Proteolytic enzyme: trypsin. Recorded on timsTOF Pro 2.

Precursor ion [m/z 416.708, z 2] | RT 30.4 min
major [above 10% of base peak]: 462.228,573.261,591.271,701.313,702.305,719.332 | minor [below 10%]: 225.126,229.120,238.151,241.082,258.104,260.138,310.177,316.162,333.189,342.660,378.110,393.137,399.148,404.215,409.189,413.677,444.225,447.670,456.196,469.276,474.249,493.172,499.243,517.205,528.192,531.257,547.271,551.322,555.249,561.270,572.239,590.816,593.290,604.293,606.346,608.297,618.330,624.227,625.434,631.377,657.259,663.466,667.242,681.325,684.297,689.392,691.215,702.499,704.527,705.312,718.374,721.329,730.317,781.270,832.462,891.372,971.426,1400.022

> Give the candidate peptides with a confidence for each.
LQEEASR
Estimated confidence: 98%

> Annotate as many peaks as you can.
225.13 -> b(2)-NH3 | 316.16 -> y(3)-NH3 | 333.19 -> y(3) | 444.23 -> y(4)-H2O | 462.23 -> y(4) | 573.26 -> y(5)-H2O | 591.27 -> y(5) | 701.31 -> y(6)-H2O | 702.31 -> y(6)-NH3 | 719.33 -> y(6)

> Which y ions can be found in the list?
y3, y4, y5 and y6.

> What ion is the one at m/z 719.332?
m/z 719.332 is labelled y(6), which refers to the last 6 residues (QEEASR), charge 1+.

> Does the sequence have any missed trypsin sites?
It has none.